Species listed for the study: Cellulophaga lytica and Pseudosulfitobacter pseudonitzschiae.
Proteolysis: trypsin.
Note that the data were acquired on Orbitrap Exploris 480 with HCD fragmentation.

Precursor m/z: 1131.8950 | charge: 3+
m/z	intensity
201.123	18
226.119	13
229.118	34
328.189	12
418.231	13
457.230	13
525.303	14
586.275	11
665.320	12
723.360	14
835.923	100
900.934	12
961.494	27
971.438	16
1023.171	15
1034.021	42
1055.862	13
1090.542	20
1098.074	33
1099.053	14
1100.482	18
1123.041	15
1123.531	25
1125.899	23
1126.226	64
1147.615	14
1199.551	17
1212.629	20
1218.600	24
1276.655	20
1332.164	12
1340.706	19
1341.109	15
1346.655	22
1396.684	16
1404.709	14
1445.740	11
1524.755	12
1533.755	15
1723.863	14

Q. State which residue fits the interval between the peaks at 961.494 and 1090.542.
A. The gap comes to 129.048. The residue that fits is glutamate (E), residue mass 129.043.

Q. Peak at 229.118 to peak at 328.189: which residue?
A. They sit 99.071 apart, and that matches valine (V) (residue mass 99.068).

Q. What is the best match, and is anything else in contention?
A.
  EVVEEQQEEVKPVAEPQVQQESAQEKAAEK	high, 99%

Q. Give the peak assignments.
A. 835.92 = y_15++, 1126.23 = parent-NH3+++, 1034.02 = y_19++, 229.12 = b_2, 1098.07 = y_20++, 961.49 = y_9, 1218.60 = y_11, 1125.90 = parent-H2O+++, 1346.66 = y_12, 1090.54 = y_10, 1276.66 = y_23++, 1100.48 = b_9, 201.12 = a_2, 1199.55 = b_10, 971.44 = b_8, 1533.76 = y_27++, 1404.71 = y_25++, 723.36 = y_13++, 1147.62 = y_21++, 1723.86 = b_15, 1055.86 = y_28+++, 457.23 = b_4, 226.12 = PQ internal, 418.23 = y_4, 1524.76 = y_27-H2O++, 328.19 = b_3, 665.32 = y_12-NH3++, 1332.16 = y_24-NH3++, 1445.74 = y_13, 586.28 = b_5